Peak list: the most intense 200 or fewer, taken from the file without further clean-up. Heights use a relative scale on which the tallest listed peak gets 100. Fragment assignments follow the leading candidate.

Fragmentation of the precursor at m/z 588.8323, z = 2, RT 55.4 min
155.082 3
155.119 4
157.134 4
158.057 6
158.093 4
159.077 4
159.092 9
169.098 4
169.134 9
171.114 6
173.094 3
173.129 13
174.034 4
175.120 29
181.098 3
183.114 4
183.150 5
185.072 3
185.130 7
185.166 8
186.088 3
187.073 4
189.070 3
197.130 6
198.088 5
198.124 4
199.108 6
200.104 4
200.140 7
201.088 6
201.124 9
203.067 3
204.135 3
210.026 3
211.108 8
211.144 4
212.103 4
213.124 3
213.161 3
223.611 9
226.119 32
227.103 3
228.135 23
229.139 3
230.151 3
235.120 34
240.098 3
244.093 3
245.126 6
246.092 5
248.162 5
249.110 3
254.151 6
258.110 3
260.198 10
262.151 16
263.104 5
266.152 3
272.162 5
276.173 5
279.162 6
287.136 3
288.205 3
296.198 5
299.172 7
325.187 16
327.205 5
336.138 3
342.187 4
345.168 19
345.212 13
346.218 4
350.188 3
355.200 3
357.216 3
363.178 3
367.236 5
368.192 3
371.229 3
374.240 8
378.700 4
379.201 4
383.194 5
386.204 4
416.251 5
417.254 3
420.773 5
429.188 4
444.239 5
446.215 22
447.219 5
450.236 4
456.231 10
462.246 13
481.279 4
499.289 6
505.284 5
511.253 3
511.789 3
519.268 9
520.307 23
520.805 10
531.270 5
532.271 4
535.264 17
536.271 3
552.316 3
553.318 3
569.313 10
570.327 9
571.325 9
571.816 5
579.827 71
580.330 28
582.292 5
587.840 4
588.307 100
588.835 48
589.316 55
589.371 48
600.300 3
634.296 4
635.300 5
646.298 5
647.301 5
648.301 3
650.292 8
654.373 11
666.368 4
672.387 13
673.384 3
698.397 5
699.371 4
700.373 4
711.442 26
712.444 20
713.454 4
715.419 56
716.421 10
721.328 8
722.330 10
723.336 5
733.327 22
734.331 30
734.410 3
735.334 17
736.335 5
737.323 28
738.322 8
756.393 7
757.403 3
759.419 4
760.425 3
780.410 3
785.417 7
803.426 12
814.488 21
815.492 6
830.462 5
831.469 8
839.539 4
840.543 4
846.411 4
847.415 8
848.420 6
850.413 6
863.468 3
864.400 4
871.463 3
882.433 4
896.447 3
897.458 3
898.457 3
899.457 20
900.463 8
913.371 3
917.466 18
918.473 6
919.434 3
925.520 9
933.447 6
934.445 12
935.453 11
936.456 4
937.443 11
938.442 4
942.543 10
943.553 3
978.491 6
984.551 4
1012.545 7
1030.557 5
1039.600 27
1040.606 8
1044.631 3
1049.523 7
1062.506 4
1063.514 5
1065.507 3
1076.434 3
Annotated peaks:
- y2, 260.198
- y3, 374.240
- y4, 505.284
- y6, 715.419
- y7, 814.488
- y8, 942.543
- y9, 1039.600
- y9^2, 520.307
- b2, 235.120
- b3, 363.178
- b4, 462.246
- b6, 672.387
- b7, 803.426
- b8, 917.466
- b9, 1030.557
- y3-NH3, 357.216
- y6-NH3, 698.397
- y8-NH3, 925.520
- y9-NH3^2, 511.789
- b3-H2O, 345.168
- b4-H2O, 444.239
- b6-H2O, 654.373
- b7-H2O, 785.417
- b8-H2O, 899.457
- b8-H2O^2, 450.236
- b9-H2O, 1012.545
- precursor-H2O^2, 579.827
- precursor^2, 588.835
- PQV internal, 325.187
- PLM internal, 342.187
- PLMN internal, 456.231
- PLMNI internal, 569.313
- PQVPLM internal, 666.368
- y9^2 iso1, 520.805
- precursor-H2O^2 iso1, 580.330
- b6 iso1, 673.384
- y6 iso1, 716.421
- y7 iso1, 815.492
- b8-H2O iso1, 900.463
- b8 iso1, 918.473
- y8 iso1, 943.553
- y9 iso1, 1040.606
Proposed peptide: HPQVPLMNIK
Match probability: 0.99
Molecular formula: C53H89N15O13S
Mass error: +1.3 ppm
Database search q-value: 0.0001
From protein: NmrA-like domain-containing protein (CHLRE_02g142146v5, A8JDK2)
Measured neutral mass: 1175.650 Da

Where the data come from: Sample species: Chlamydomonas reinhardtii. Cleavage enzyme: trypsin. MS/MS acquired on Orbitrap Exploris 480.